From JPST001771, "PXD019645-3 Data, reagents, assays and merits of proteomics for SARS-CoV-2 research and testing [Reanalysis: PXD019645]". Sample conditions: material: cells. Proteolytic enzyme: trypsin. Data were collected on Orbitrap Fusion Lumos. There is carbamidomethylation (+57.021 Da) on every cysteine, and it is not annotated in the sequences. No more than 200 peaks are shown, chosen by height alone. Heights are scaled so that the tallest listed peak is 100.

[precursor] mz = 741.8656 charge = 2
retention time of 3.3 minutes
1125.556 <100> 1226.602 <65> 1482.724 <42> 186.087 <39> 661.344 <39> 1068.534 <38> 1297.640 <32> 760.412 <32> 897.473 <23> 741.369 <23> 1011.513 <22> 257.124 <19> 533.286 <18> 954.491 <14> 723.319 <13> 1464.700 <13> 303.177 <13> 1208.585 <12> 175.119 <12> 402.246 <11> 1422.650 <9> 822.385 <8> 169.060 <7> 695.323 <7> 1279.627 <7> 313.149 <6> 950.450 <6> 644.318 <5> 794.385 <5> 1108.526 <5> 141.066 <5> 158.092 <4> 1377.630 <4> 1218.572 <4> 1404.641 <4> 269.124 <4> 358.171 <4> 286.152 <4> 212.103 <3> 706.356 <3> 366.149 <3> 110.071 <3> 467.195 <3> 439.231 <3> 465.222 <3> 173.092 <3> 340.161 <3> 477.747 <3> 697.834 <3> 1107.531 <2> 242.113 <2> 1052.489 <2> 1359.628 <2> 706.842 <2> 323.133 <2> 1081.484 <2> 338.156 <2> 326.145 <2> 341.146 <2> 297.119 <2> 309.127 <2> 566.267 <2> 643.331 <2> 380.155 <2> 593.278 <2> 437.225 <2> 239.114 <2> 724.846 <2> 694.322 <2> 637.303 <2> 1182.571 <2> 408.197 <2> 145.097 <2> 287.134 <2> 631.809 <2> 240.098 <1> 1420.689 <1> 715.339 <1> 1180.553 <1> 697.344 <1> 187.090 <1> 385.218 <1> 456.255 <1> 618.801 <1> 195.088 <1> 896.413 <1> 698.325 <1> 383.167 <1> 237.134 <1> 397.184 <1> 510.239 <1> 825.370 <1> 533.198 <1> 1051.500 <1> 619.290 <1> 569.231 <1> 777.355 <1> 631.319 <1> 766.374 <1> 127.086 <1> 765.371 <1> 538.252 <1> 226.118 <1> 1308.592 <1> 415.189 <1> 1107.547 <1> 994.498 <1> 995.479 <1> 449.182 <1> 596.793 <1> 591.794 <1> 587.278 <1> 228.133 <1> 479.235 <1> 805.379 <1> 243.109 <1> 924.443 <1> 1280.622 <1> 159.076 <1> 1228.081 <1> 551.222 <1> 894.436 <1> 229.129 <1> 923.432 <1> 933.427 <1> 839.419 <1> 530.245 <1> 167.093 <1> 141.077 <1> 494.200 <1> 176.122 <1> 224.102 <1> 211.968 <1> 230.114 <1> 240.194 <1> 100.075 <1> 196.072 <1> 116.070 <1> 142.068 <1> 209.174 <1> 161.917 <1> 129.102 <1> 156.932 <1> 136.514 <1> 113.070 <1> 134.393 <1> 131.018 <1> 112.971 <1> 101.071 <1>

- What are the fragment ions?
  y1+ +R: 175.119
y2+ +Q: 303.177
y3+ +V: 402.246
y4+ +M: 533.286
y5+ +Q: 661.344
y6+ +V: 760.412
y7+ +H: 897.473
y8+ +G: 954.491
y8++: 477.747
y9+ +G: 1011.513
y10+ +G: 1068.534
y11+ +G: 1125.556
y12+ +T: 1226.602
y13+ +A: 1297.640
b2+ +AN: 186.087
b3+ +A: 257.124
b4+ +T: 358.171
b5+ +G: 415.189
b9+: 723.319
b10+ +V: 822.385
b11+ +Q: 950.450
b12+ +M: 1081.484
b13+ +V: 1180.553
y2-NH3+: 286.152
y3-NH3+: 385.218
y5-NH3+: 644.318
y10-NH3+: 1051.500
y11-NH3+: 1108.526
y12-H2O+: 1208.585
y13-H2O+: 1279.627
y14-H2O++: 697.344
y14-NH3++: 697.834
b2-NH3+: 169.060
b3-H2O+: 239.114
b3-NH3+: 240.098
b4-H2O+: 340.161
b4-NH3+: 341.146
b5-H2O+: 397.184
b8-NH3+: 569.231
a2+: 158.092
a3+: 229.129
a9+: 695.323
a10+: 794.385
parent+: 1482.724
int. TG-H2O: 141.066
int. AT-CO: 145.097
int. TG: 159.076
int. GH-CO: 167.093
int. AT: 173.092
int. GH: 195.088
int. ATG-H2O: 212.103
int. VQ: 228.133
int. ATG: 230.114
int. HV: 237.134
int. NAT-H2O: 269.124
int. NAT: 287.134
imm. Q: 101.071
imm. H: 110.071
int. TG-H2O M+1: 142.068
y1+ M+1: 176.122
b2+ M+1: 187.090
y13-H2O+ M+1: 1280.622

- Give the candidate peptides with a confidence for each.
  ANATGGGGHVQMVQR
Confidence: 99%

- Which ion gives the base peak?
  Ion y11+ is the peak at m/z 1125.556: the last 11 residues (GGGGHVQMVQR), charge 1+.